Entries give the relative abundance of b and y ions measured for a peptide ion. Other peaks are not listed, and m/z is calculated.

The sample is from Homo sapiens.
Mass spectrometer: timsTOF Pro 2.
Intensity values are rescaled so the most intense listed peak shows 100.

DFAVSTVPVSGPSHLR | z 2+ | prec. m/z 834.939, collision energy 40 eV
263.103  58 b2+
334.140  85 b3+
425.262  36 y3+
433.208  85 b4+
520.240  25 b5+
609.347  10 y5+
621.288  42 b6+
666.368  24 y6+
720.356  27 b7+
753.400  11 y7+
852.469  27 y8+
949.521  100 y9+
1048.590  42 y10+
1149.637  39 y11+
1236.670  40 y12+
1335.738  53 y13+
1406.775  62 y14+
1494.759  10 b15+

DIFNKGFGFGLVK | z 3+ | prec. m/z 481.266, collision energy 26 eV
246.181  30 y2+
282.181  85 y5++
384.226  86 y7++
416.287  44 y4+
476.784  75 y9++
533.806  62 y10++
563.355  37 y5+
607.340  33 y11++
620.377  37 y6+
648.343  12 b12++
767.445  27 y7+
824.466  100 y8+
952.561  25 y9+

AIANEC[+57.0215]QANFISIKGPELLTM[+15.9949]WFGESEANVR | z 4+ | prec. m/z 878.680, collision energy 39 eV
388.230  22 y3+
431.207  29 y8++
459.267  28 y4+
499.251  27 b5+
588.310  40 y5+
675.342  70 y6+
804.385  11 y7+
809.406  100 b15++
861.406  70 y8+
922.454  56 b17++
978.996  35 b18++
1040.512  67 y18++
1097.054  17 y19++
1159.580  35 b21++
1194.554  45 y10+
1432.689  16 b13+

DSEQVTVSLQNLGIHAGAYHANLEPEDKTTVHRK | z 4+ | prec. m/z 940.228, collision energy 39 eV
332.109  50 b3+
460.167  100 b4+
492.783  40 y8++
559.236  19 b5+
660.284  43 b6+
759.352  81 b7+
819.434  78 y14++
1033.524  67 y18++
1137.572  66 y20++
1210.654  76 y10+
1222.625  62 y22++

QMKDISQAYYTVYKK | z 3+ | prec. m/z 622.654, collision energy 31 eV
275.208  26 y2+
401.229  100 y6++
438.271  90 y3+
451.724  36 b8++
503.228  32 b4+
537.340  48 y4+
582.308  25 y9++
616.312  14 b5+
638.387  70 y5+
703.344  36 b6+
801.451  57 y6+
803.927  46 y13++
860.424  44 b14++
964.514  65 y7+
1035.551  42 y8+
1163.609  15 y9+

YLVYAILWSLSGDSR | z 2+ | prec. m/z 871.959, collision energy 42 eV
262.151  7 y2+
277.155  100 b2+
376.223  38 b3+
377.178  8 y3+
434.199  16 y4+
521.231  21 y5+
539.286  19 b4+
610.324  37 b5+
634.315  31 y6+
721.348  23 y7+
723.408  24 b6+
836.492  7 b7+
907.427  60 y8+
1020.511  44 y9+
1022.571  14 b8+
1133.595  28 y10+
1204.632  38 y11+
1367.695  39 y12+
1466.764  18 y13+

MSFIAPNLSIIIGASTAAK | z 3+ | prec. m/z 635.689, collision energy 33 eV
303.166  18 y7++
477.267  57 y5+
548.304  78 y6+
605.325  58 y7+
718.409  100 y8+
761.365  42 b7+
831.493  30 y9+
944.578  36 y10+

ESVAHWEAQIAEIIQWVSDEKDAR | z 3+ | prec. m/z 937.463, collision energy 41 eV
361.183  42 y3+
410.693  58 y7++
460.228  77 y8++
524.246  49 b5+
576.278  60 b10++
611.796  100 b11++
617.297  61 y10++
618.321  9 y5+
673.839  68 y11++
676.318  29 b12++
732.859  48 b13++
789.402  10 b14++
820.380  69 y7+
919.448  58 y8+
1038.464  90 b9+
1105.527  12 y9+
1144.071  20 y19++
1151.548  10 b10+
1212.601  59 y20++
1225.603  24 b21++
1233.586  25 y10+
1283.116  12 b22++
1464.712  10 b13+
1577.796  37 b14+

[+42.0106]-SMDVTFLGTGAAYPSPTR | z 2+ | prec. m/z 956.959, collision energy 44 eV
376.117  16 b3+
475.186  33 b4+
557.304  98 y5+
576.233  62 b5+
720.367  100 y6+
723.302  77 b6+
791.405  33 y7+
1356.614  33 b13+

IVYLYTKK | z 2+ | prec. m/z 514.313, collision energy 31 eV
213.160  19 b2+
275.208  50 y2+
376.223  100 b3+
376.255  88 y3+
489.307  17 b4+
539.319  43 y4+
652.403  53 y5+
815.466  99 y6+
914.535  20 y7+

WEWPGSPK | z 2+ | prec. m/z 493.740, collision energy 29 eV
316.129  36 b2+
331.198  10 y3+
388.219  57 y4+
485.272  100 y5+
671.351  50 y6+

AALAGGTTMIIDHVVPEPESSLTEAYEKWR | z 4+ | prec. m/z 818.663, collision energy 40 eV
256.166  43 b3+
327.203  40 b4+
361.198  45 y2+
426.722  27 y6++
489.293  50 y3+
541.767  9 y8++
598.309  47 y9++
618.336  42 y4+
641.825  41 y10++
685.341  22 y11++
749.862  50 y12++
781.399  58 y5+
798.389  42 y13++
852.436  25 y6+
862.910  100 y14++
911.436  41 y15++
960.971  63 y16++
981.479  32 y7+
995.501  22 b20++
1010.505  21 y17++
1039.017  19 b21++
1079.034  35 y18++
1082.526  43 y8+
1136.548  20 y19++
1193.090  12 y20++
1195.611  36 y9+
1249.632  21 y21++
1315.152  11 y22++
1369.675  44 y11+
1595.770  40 y13+